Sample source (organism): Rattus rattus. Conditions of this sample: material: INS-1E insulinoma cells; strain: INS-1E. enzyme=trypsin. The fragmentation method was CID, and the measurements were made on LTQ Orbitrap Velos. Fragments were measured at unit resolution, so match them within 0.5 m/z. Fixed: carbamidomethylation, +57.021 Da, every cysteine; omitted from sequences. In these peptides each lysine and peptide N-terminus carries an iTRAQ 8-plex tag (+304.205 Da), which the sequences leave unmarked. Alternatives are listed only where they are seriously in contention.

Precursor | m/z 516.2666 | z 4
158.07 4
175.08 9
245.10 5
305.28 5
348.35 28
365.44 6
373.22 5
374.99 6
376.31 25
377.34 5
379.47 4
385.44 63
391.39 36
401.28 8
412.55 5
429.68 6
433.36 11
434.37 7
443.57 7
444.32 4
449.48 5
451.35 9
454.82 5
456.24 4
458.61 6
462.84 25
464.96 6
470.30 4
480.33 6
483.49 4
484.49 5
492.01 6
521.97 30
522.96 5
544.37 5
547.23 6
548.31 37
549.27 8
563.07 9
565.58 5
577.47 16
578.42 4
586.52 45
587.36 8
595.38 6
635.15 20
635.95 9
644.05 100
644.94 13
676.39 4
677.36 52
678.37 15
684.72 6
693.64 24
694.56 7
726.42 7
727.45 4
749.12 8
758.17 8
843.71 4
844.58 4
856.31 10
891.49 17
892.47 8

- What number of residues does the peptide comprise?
  It contains 15 residues.

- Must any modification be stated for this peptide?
  No.

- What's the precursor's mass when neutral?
  It comes to 2061.037 Da, via (m/z − 1.00728) × 4.

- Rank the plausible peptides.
  AGDEVDEPSERERLR
Confidence: near certain, 99%
Could also be: n/a

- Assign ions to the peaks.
  644.05 = y10^2; 677.36 = b4; 586.52 = y9^2; 548.31 = b3; 391.39 = y9^3; 521.97 = y8^2; 348.35 = a1 or y8^3; 462.84 = y11^3; 376.31 = b1; 693.64 = y11^2; 891.49 = b6; 577.47 = y9-H2O^2; 678.37 = b4 isotope; 433.36 = b2; 175.08 = y1; 563.07 = y14^3; 549.27 = b3 isotope; 892.47 = b6 isotope; 377.34 = b1 isotope; 444.32 = y3

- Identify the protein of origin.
  Zinc finger protein 512 (Zfp512, A0A8I6A0X6, Rattus norvegicus), residues 231 to 245.

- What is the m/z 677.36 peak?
  That's b4 at m/z 677.36, in other words the first 4 residues (AGDE), charge 1+.

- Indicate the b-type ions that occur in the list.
  b1, b2, b3, b4 and b6.